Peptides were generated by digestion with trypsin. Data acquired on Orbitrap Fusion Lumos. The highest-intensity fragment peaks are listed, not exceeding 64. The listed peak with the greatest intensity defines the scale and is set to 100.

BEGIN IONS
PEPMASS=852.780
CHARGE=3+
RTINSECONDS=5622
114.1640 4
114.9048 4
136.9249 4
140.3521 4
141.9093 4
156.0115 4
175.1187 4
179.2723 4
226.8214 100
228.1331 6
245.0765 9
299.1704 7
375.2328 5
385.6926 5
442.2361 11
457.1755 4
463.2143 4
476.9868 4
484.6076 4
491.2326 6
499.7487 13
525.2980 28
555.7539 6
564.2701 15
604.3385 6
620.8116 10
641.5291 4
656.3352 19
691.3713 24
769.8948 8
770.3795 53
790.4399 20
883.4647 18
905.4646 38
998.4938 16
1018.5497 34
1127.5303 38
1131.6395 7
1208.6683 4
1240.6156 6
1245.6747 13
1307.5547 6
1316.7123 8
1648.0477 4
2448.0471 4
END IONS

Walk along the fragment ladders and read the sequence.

Neutral precursor mass: 2555.318 Da, from m/z 852.780 at charge 3+.

The y ladder begins at 19.018 (water plus a proton) and is read from the C-terminus:
y1 175.1187: +156.1009 = R
y3 375.2328: +200.1141 = maybe L/I + S, or T + V; order not shown
y5 604.3385: +229.1057 = maybe Q + T; order not shown
y6 691.3713: +87.0328 = S
y7 790.4399: +99.0686 = V
y8 905.4646: +115.0247 = D
y9 1018.5497: +113.0851 = L/I
y10 1131.6395: +113.0898 = L/I
y11 1245.6747: +114.0352 = N
y12 1316.7123: +71.0376 = A
Delta (MH+ - last y): 1239.61 = a gap, not read here

b ions read from the N-terminal end; the starting point is a proton (1.007):
b2 525.2980: +524.2907 = maybe G + Y, after taking off the terminal +304.21; order not shown
b3 656.3352: +131.0372 = M
b4 770.3795: +114.0443 = N
b5 883.4647: +113.0852 = L/I
b6 998.4938: +115.0291 = D
b7 1127.5303: +129.0365 = E
b8 1240.6156: +113.0853 = L/I

That gives [524.2907]MNLDELANLLDVS[229.1057][200.1141]R; these steps do not settle the rest. Mass does not tell L from I, so L stands for either.

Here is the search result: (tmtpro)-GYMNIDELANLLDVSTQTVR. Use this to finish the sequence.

(tmtpro)-GY accounts for the 524.2907 gap (calc. 524.292).
TQ accounts for the 229.1057 gap (calc. 229.106).
TV accounts for the 200.1141 gap (calc. 200.116).
Total: 2555.323 Da calculated, 2555.318 Da from the precursor.

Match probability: 99%
Peak assignments:
  175.1187 y1
  375.2328 y3
  604.3385 y5
  691.3713 y6
  790.4399 y7
  905.4646 y8
  1018.5497 y9
  1131.6395 y10
  1245.6747 y11
  1316.7123 y12
  525.2980 b2
  656.3352 b3
  770.3795 b4
  883.4647 b5
  998.4938 b6
  1127.5303 b7
  1240.6156 b8
  228.1331 int NI
  245.0765 int DE
  299.1704 int LAN